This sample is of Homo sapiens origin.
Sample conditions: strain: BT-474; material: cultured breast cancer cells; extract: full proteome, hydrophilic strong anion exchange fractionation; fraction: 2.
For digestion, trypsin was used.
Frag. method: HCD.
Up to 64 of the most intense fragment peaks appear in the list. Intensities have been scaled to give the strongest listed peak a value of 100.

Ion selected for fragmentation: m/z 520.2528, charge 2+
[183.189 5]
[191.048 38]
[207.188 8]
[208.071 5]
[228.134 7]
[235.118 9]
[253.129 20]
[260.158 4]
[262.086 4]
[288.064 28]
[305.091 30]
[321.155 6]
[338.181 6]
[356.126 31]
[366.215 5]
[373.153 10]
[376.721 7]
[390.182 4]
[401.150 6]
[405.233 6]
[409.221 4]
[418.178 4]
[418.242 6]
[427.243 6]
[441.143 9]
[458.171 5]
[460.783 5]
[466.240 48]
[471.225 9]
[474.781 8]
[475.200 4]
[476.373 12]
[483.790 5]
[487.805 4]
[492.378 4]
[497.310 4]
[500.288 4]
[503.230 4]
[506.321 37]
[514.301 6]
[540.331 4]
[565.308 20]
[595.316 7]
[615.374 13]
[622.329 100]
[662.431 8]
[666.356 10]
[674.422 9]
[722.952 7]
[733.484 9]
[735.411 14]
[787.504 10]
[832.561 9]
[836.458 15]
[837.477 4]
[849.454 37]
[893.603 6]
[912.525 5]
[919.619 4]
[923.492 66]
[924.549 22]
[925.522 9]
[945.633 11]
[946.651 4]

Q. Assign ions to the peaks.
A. 191.048 -> b1, 228.134 -> int(NL), 288.064 -> b2-NH3, 305.091 -> b2, 321.155 -> y2-NH3, 338.181 -> y2, 390.182 -> a3, 401.150 -> b3-NH3, 409.221 -> y3, 418.178 -> b3, 458.171 -> b4-NH3, 466.240 -> y4, 475.200 -> b4, 565.308 -> y5, 622.329 -> y6, 735.411 -> y7, 849.454 -> y8

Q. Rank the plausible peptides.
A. [Carbamyl]-M[Oxidation]NLGVGAYR, 99%

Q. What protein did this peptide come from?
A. Aspartate aminotransferase, mitochondrial (GOT2, P00505), residues 60 to 68.

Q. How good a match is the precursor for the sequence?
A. Referenced to the computed m/z of 520.2531, the error is -0.6 ppm.